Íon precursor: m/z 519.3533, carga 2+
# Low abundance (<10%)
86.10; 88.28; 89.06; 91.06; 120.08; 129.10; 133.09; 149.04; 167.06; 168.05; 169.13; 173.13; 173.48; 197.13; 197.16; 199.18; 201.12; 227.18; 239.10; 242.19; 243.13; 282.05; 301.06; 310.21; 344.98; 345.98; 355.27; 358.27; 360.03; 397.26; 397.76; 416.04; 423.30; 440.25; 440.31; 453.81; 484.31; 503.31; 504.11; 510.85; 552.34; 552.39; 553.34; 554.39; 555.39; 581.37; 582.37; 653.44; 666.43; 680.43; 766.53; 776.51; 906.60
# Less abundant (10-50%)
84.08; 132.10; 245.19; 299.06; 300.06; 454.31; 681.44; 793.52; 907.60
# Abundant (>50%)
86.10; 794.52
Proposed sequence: KLLEPVLLL (prob. 0.99)
PTMs: none
Elemental formula: C51H92N10O12
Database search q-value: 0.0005
Taxon: Homo sapiens
Residues the ladder does not order: K1-L2
Peak identities: imm(K-17) (84.08); imm(L/I) (86.10); y1 (132.10); y2-18 (227.18); b2 (242.19); y2 (245.19); int. PVL (310.21); b3 (355.27); y3 (358.27); b7^2 (397.26); int. PVLL (423.30); b8^2 (453.81); b4 (484.31); y5 (554.39); b5 (581.37); b6 (680.43); b7 (793.52); b8 (906.60)

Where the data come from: The sample originates from Homo sapiens. Experimental condition: run type: fraction series; strain: SK-N-MC expressing HLA-A*02:01; material: cells; health: Ewing sarcoma; treatment: interferon gamma; dose: 100 IU/mL; time: 24 h; extract: HLA class I peptides (bb7.2 immunoprecipitation); fraction: 2. Digestion protocol: none (no protease). Acquired on Orbitrap Fusion with HCD.